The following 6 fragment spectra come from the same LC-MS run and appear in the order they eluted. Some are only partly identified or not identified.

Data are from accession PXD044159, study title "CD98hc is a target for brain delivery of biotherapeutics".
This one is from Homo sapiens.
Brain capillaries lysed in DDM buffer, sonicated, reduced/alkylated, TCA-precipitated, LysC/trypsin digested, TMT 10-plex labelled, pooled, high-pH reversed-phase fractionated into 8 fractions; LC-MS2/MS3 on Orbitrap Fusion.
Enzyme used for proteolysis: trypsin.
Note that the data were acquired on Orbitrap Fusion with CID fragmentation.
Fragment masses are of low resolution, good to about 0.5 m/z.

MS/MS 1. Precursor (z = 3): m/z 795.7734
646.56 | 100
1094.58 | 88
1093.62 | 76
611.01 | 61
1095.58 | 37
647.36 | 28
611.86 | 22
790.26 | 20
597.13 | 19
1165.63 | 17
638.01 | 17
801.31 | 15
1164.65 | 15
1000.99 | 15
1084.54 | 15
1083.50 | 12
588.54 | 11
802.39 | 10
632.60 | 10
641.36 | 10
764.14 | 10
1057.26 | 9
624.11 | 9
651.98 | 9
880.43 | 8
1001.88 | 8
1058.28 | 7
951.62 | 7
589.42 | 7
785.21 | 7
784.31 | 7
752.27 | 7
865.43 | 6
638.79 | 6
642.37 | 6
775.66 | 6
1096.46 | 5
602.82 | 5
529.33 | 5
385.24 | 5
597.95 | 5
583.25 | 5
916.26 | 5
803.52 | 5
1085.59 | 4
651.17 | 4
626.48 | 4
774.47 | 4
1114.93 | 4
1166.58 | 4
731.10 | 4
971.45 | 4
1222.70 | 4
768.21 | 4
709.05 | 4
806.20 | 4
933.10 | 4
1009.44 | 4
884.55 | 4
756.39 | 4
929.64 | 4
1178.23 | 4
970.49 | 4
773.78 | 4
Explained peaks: 385.24 = y3, 529.33 = b3, 626.48 = y6, 646.56 = b10(2+), 865.43 = y8-H2O, 880.43 = b14(2+), 951.62 = b16(2+), 970.49 = b7, 1000.99 = b17(2+), 1084.54 = b8, 1085.59 = b8+i, 1093.62 = y10, 1164.65 = y11
Call: (tmt)-N(deam)LALC(cam)PANHAPLQEAAVIPR
P(correct): 35%
Lower-ranked matches: (tmt)-NLALC(cam)PANHAPLQ(deam)EAAVIPR (25%); (tmt)-NLALC(cam)PAN(deam)HAPLQEAAVIPR (15%)
The doubt is over which residue is modified.
Measured neutral mass: 2384.298 Da

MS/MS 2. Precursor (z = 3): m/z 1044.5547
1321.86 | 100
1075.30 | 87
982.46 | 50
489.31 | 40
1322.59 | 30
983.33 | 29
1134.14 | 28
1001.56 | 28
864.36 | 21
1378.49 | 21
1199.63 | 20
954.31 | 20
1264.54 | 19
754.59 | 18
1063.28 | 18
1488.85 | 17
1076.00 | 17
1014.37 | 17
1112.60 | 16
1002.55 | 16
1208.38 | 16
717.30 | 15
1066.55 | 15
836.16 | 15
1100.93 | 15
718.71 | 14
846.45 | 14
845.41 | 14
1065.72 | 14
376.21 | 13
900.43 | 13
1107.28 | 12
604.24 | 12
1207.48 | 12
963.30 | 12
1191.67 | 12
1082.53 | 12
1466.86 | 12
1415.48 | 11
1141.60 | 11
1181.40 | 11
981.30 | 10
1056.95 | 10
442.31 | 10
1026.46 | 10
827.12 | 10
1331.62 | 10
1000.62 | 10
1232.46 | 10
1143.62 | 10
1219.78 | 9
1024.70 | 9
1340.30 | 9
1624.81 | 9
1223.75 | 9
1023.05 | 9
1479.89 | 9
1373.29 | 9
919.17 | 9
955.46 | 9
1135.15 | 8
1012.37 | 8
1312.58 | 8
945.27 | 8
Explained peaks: 376.21 = y1, 442.31 = b2, 489.31 = y2, 604.24 = y3, 717.30 = b5 or y4, 754.59 = b14(2+), 836.16 = b15(2+), 845.41 = b6, 846.45 = y5-H2O, 864.36 = y5, 900.43 = b16(2+), 919.17 = y14(2+) or b24(3+), 954.31 = y15(2+), 982.46 = b7, 983.33 = b7+i, 1001.56 = y6, 1002.55 = y6+i, 1026.46 = y17(2+), 1065.72 = b19(2+), 1075.30 = y18(2+), 1112.60 = y7-NH3, 1134.14 = b20(2+), 1143.62 = y19(2+), 1207.48 = b21(2+) or y20(2+), 1312.58 = b23-H2O(2+), 1321.86 = b23(2+), 1331.62 = y9
Call: (tmt)-LVSGMQHPGSAGGVYETTQHFIDIK(tmt) selected as M+1
P(correct): 99%
Modifications: a TMT 6/10/11-plex tag on the N-terminus and a TMT 6/10/11-plex tag on K25
Chemical formula: C134[13C]8H222N34[15N]2O41S
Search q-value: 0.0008
Organism: Homo sapiens
Measured neutral mass: 3130.642 Da (M+1 peak)

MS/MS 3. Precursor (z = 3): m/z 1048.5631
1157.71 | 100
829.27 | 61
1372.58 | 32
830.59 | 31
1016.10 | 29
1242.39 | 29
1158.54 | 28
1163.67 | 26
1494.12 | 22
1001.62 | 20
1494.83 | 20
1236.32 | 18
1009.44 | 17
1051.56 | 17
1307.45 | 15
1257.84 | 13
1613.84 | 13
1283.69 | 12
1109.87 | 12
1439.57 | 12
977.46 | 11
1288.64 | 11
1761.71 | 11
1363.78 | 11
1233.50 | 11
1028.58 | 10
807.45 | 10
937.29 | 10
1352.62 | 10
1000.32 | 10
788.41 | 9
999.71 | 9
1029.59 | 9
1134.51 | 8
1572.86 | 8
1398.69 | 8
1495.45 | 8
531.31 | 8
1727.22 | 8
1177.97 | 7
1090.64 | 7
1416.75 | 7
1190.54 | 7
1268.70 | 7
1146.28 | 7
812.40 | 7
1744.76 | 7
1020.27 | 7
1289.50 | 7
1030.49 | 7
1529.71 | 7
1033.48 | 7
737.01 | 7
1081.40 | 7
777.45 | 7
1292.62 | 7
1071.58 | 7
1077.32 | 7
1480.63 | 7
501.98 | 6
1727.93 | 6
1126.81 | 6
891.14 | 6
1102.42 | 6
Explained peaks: 531.31 = b3, 788.41 = b5, 807.45 = y12(2+), 812.40 = y7-NH3, 829.27 = y7, 977.46 = y15(2+), 1051.56 = b15(2+), 1134.51 = y18(2+), 1157.71 = b17(2+), 1242.39 = y20(2+), 1288.64 = b10, 1289.50 = b10+i, 1372.58 = y22(2+), 1416.75 = b11, 1529.71 = b12, 1613.84 = y12, 1727.93 = b14-NH3, 1744.76 = b14
Call: (tmt)-AVMEQSGAWVQLSQK(tmt)PDGINLQER selected as M+1
P(correct): 99%
Modifications: a TMT 6/10/11-plex tag on the N-terminus and a TMT 6/10/11-plex tag on K15
Chemical formula: C131[13C]8H226N36[15N]2O42S
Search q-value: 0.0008
Organism: Homo sapiens
Measured neutral mass: 3142.667 Da (M+1 peak)

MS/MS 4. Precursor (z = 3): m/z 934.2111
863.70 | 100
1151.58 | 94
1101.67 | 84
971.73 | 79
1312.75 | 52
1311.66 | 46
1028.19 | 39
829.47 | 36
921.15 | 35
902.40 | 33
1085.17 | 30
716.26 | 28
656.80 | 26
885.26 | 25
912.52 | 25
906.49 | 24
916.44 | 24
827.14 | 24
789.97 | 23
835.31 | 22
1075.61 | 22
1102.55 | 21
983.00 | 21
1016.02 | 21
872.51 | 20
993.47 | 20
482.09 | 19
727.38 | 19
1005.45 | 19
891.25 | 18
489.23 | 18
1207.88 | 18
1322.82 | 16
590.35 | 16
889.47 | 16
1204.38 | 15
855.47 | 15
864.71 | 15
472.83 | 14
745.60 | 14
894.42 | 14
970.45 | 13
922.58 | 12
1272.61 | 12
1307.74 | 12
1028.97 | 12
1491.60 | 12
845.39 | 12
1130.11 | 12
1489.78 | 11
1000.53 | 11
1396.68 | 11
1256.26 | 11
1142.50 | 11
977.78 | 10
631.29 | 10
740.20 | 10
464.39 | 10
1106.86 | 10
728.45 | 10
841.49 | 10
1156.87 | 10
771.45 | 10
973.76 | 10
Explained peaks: 489.23 = y2, 590.35 = y3, 727.38 = y4, 745.60 = b12(2+), 841.49 = b8-H2O, 863.70 = y12(2+), 872.51 = y20(3+), 885.26 = b15-H2O(2+), 894.42 = b15(2+), 921.15 = y13(2+), 922.58 = b16(2+), 971.73 = y14(2+), 1028.19 = y15(2+), 1075.61 = b10, 1101.67 = y16(2+), 1151.58 = y17(2+), 1156.87 = b20(2+), 1204.38 = b21-H2O(2+), 1207.88 = y18(2+), 1307.74 = y20(2+), 1311.66 = y10, 1489.78 = b12
Call: SVSLIVFLTDGK(tmt)PTVGETHTLK(tmt)
P(correct): 99%
Modifications: a TMT 6/10/11-plex tag on K12 and a TMT 6/10/11-plex tag on K22
Chemical formula: C122[13C]8H216N28[15N]2O37
Precursor error: -1.3 ppm
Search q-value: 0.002
Organism: Homo sapiens
Measured neutral mass: 2799.611 Da

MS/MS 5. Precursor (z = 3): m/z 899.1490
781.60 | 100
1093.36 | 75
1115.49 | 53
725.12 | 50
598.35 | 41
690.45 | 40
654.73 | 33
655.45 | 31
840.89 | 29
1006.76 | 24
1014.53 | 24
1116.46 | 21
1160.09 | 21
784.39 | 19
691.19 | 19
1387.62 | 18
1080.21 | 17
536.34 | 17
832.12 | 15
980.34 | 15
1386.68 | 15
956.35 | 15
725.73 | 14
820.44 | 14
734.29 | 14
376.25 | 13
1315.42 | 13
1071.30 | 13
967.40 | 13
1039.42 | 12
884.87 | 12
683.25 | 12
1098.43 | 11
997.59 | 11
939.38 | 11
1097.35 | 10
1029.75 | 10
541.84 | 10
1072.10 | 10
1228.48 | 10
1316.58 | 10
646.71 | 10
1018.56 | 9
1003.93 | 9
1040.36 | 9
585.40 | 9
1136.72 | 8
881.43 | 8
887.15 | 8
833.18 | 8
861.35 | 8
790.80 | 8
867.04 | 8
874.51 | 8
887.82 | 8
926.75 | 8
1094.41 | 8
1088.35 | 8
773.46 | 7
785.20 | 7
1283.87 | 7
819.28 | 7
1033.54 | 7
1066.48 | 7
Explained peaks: 376.25 = y1, 536.34 = y2, 598.35 = b8(2+), 654.73 = b9(2+), 683.25 = y3, 690.45 = b10(2+), 725.12 = b11-H2O(2+), 781.60 = b12-H2O(2+), 784.39 = y4, 785.20 = y4+i, 820.44 = b5, 832.12 = b13-H2O(2+), 840.89 = b13(2+), 881.43 = y5-H2O, 997.59 = b16-H2O(2+), 1006.76 = b16(2+), 1014.53 = y6, 1071.30 = b17-H2O(2+), 1080.21 = b17(2+), 1115.49 = y7, 1116.46 = y7+i, 1160.09 = b18(2+), 1228.48 = y8, 1386.68 = y10
Call: (tmt)-VIHLQFNNIASITDDTFC(cam)K(tmt) selected as M+1
P(correct): 90%
Modifications: a TMT 6/10/11-plex tag on the N-terminus, carbamidomethylation on C18 and a TMT 6/10/11-plex tag on K19
Chemical formula: C115[13C]8H194N28[15N]2O35S
Organism: Homo sapiens
Measured neutral mass: 2694.425 Da (M+1 peak)

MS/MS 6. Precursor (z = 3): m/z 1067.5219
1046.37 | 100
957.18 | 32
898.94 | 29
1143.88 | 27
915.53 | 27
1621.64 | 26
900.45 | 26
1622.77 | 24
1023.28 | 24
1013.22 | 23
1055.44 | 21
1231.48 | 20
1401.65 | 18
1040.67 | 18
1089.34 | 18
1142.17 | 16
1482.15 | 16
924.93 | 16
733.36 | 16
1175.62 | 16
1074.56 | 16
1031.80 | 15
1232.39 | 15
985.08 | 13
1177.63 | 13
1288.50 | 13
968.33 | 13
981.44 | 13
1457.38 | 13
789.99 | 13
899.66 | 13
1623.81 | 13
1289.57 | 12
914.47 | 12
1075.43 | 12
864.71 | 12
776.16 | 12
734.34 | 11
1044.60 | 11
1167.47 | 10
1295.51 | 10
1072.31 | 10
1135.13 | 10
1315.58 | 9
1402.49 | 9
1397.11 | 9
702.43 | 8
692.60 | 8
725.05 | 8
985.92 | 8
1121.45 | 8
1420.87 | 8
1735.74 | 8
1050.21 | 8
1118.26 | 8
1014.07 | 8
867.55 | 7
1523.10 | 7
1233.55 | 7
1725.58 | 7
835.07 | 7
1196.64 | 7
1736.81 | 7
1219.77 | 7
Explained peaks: 733.36 = b9(2+), 789.99 = b10(2+), 914.47 = y9, 985.08 = y18(2+), 1013.22 = b14(2+), 1074.56 = y10, 1075.43 = y10+i, 1143.88 = b16(2+), 1175.62 = y11, 1231.48 = b7, 1232.39 = b7+i, 1288.50 = y12, 1289.57 = y12+i, 1401.65 = y13, 1402.49 = y13+i, 1621.64 = y15, 1622.77 = y15+i
Call: (tmt)-DYEFM(ox)WNPHLGYILTC(cam)PSNLGTGLR selected as M+1
P(correct): 75%
Measured neutral mass: 3199.544 Da (M+1 peak)